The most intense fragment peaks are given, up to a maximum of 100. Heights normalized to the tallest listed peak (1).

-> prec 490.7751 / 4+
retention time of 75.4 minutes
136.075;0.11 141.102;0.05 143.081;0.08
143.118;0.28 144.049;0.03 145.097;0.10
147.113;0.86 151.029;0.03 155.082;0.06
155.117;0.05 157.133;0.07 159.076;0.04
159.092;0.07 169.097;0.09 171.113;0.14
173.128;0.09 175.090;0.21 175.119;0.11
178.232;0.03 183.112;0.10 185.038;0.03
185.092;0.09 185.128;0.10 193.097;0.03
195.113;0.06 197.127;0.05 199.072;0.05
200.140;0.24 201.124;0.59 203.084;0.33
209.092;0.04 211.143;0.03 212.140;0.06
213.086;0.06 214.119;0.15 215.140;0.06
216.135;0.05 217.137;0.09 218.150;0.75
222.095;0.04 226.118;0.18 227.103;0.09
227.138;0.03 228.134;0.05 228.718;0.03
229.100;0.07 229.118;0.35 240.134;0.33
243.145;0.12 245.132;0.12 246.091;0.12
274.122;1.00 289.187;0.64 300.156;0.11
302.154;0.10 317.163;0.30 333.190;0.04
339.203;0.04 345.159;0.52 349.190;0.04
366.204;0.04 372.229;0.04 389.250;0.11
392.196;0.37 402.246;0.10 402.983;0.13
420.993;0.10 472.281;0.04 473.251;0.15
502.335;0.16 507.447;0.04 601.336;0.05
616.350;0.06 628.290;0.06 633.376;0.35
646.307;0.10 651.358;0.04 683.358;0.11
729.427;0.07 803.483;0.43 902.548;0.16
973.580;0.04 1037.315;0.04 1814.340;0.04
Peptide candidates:
#1 ATKESEIDLAVGIMLNKK: 90%
Mods: none
Elemental formula: C85H150N22O28S
Calculated monoisotopic mass: 1959.0711 Da
Mass error: +0.1 ppm
Organism: Priestia megaterium
Measured neutral mass: 1959.071 Da
Fragment matches: 147.113: y1, 389.250: y3, 502.335: y4, 633.376: y5, 803.483: y7, 402.246: y7^2, 902.548: y8, 973.580: y9, 646.307: b6, 372.229: y3-17, 616.350: y5-17, 729.427: y6-17, 155.082: b2-18, 628.290: b6-18, 145.097: a2, 228.134: AVG internal, 300.156: DLA internal, 302.154: GIM internal

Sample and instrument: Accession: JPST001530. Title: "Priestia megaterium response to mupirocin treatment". The sample originates from Priestia megaterium NBRC 15308 = ATCC 14581. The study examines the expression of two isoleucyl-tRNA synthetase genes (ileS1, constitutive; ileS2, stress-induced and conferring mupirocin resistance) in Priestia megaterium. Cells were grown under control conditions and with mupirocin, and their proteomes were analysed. Experimental condition: strain: NBRC 15308 (ATCC 14581). Proteins were proteolysed with trypsin. Source instrument: Q Exactive.